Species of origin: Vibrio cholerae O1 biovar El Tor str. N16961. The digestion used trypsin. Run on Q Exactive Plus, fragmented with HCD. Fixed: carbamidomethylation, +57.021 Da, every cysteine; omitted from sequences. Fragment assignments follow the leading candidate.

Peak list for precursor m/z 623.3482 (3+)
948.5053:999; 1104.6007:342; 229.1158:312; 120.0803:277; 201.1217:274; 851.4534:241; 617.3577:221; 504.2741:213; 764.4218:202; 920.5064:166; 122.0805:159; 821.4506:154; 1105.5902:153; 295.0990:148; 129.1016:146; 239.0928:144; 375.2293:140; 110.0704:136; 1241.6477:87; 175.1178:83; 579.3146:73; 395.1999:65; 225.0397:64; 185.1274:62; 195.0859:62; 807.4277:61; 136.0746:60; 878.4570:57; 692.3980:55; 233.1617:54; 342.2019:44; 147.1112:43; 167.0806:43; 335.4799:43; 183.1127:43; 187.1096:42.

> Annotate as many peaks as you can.
110.0704 = Imm-H, 120.0803 = Imm-F, 175.1178 = y1, 185.1274 = int(LA), 195.0859 = int(HG), 201.1217 = a2, 229.1158 = b2, 342.2019 = b3, 375.2293 = y3, 395.1999 = int(THGV), 504.2741 = y4, 617.3577 = y5, 764.4218 = b7, 821.4506 = b8, 851.4534 = y7, 920.5064 = b9, 948.5053 = y8, 1104.6007 = b11, 1241.6477 = y11

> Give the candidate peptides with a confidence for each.
IDLALTHGVPSFLETVR
Confidence: 99%
Also possible: nothing close

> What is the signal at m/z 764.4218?
m/z 764.4218 = b7; the first 7 residues (IDLALTH), charge 1+.

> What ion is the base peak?
Ion y8 is the peak at m/z 948.5053: the last 8 residues (PSFLETVR), charge 1+.

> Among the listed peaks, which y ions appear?
y1, y3, y4, y5, y7, y8 and y11.